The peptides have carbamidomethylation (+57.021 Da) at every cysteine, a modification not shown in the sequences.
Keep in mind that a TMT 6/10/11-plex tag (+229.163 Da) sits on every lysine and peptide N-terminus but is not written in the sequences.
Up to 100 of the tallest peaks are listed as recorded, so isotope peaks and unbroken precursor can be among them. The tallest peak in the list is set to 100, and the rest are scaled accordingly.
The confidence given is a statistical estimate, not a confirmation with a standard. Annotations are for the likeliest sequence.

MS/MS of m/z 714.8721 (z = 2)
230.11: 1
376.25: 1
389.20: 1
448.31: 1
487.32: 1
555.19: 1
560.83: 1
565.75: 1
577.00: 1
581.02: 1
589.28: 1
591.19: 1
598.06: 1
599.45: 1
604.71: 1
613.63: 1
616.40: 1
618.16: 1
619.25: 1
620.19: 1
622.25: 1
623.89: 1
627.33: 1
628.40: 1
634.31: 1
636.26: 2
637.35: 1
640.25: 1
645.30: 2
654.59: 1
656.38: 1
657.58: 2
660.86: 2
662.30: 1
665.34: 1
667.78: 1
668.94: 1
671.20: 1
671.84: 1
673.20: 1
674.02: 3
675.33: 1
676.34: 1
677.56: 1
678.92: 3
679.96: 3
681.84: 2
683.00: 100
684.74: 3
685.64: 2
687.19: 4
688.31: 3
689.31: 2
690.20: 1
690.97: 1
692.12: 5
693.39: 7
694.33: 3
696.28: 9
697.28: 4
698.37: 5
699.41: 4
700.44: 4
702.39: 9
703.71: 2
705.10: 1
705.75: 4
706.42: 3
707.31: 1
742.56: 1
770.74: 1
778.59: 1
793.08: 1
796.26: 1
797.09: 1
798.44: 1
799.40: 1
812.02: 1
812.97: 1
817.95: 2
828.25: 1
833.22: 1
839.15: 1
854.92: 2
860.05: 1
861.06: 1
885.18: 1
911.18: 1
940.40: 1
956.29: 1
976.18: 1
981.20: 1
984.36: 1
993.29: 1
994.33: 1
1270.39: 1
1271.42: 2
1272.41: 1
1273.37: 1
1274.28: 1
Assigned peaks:
705.75 → parent-H2O(2+)
Putative IDs:
1) SATQM[+15.9949]FELTR (0.60)
2) CNPMGYTK (0.10)
More than one sequence is compatible with the scan.
Observed mass: 1427.730 Da

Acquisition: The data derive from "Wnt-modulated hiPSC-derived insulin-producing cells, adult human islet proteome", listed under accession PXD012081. In terms of species, the sample is from Homo sapiens. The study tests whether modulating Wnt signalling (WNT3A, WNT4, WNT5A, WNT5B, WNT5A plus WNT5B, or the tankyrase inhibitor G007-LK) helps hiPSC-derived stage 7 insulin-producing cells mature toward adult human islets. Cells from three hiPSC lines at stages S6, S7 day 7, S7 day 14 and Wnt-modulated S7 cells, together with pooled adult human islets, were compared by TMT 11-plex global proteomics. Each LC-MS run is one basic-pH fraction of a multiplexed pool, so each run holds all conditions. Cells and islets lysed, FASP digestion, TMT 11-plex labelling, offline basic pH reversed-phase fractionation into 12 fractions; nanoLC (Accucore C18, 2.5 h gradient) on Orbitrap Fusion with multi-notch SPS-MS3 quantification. The sample: run type: fraction series; material: hiPSC-derived pancreatic endocrine cells and adult pancreatic islets (mixed in TMT pool); extract: basic pH reversed-phase peptide fraction. Protein digestion was performed with trypsin. Precursors were fragmented using CID; instrument: Orbitrap Fusion. The fragment scans are low resolution (about ±0.5 m/z).